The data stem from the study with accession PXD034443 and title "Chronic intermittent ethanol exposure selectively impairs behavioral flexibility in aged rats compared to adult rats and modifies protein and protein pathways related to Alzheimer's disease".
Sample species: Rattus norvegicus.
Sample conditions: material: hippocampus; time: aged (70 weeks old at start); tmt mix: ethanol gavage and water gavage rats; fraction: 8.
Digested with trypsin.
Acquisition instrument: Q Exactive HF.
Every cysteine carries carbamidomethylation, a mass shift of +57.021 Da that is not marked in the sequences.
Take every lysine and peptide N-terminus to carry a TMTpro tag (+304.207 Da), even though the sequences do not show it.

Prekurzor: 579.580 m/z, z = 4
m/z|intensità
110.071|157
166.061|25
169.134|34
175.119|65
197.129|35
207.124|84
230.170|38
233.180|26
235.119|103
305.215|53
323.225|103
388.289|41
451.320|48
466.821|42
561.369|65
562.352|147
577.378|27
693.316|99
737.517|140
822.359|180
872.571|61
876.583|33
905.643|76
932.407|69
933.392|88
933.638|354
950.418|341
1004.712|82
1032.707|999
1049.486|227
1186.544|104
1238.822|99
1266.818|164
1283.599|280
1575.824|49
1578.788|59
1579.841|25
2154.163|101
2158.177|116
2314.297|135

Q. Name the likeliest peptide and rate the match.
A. KPVVPHVQEDSSTQR
Certainty: 0.99

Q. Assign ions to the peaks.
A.
y1 +R	175.119
y6	693.316
y7 +E	822.359
y8 +Q	950.418
y9 +V	1049.486
y10 +H	1186.544
y11 +P	1283.599
y14 +PVV	1578.788
b1 +K	737.517
b3 +PV	933.638
b4 +V	1032.707
b6 +PH	1266.818
y8-H2O	932.407
y8-NH3	933.392
a3	905.643
a4	1004.712
a6	1238.822
int(PV-CO)	169.134
int(PV)	197.129
int(PH-CO)	207.124
int(PH)	235.119
imm(H)	110.071
cleaved tag	305.215